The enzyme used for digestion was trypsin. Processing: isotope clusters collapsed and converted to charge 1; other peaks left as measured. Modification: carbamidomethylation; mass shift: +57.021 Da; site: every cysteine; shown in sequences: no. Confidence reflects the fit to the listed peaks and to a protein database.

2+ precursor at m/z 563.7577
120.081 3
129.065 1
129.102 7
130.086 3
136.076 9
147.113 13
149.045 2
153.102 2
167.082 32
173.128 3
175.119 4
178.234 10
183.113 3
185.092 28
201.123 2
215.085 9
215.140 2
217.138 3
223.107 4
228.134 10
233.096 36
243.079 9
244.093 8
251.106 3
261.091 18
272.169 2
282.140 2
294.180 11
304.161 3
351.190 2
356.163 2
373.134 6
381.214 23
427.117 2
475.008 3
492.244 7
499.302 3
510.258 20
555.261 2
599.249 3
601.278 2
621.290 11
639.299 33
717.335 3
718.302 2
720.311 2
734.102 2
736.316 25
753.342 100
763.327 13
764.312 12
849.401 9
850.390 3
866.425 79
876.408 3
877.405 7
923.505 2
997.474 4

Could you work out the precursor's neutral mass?
It is 1125.501 Da, since (m/z − 1.00728) × 2 gives that value.

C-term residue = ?
Lysine, K.

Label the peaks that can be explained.
y1 +K: 147.11
y2 +F: 294.18
y3 +S: 381.21
y4 +E: 510.26
y5 +E: 639.30
y6 +N: 753.34
y7 +L: 866.43
y8 +M: 997.47
b2 +EM: 261.09
y1-H2O: 129.10
y1-NH3: 130.09
y4-H2O: 492.24
y5-H2O: 621.29
y6-NH3: 736.32
y7-NH3: 849.40
b2-H2O: 243.08
b3-H2O: 356.16
b5-H2O: 599.25
a2: 233.10
int. LN: 228.13
int. NE: 244.09
int. NEE: 373.13
imm(F): 120.08

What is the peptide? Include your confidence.
EMLNEESFK
How sure: almost certain, 99%